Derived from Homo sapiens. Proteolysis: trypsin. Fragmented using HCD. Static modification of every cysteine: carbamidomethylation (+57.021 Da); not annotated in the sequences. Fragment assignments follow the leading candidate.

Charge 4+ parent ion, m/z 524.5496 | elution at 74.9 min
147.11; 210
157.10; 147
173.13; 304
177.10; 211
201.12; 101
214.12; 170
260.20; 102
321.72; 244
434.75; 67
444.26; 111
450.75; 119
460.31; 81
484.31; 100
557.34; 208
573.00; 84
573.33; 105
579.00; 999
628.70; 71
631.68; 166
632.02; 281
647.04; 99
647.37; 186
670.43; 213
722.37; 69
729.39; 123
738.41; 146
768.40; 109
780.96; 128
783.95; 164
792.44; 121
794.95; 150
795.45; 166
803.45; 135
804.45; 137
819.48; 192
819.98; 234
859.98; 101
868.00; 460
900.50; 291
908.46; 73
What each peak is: 147.11: y1+; 157.10: b1+; 214.12: b2+; 260.20: y2+; 460.31: y4+; 484.31: y8++; 579.00: y15+++; 647.04: y17+++; 729.39: b7+; 783.95: y13++; 819.48: y14++; 819.98: y14++ M+1; 868.00: y15++
Ranking:
* (carb)-LGFPASLQRDLTRHISLK [99%]
Modified residues: carbamylation on the N-terminus; Formula: C93H155N29O26; Precursor error: -0.2 ppm; Bonds covered: 10 of 17; Protein match: Zinc finger protein 106 (ZNF106, Q9H2Y7); Protein positions: 722-739; Precursor neutral mass: 2094.169 Da; Order taken from the database: S6-L7, Q8-D10, L11-H14, I15-S16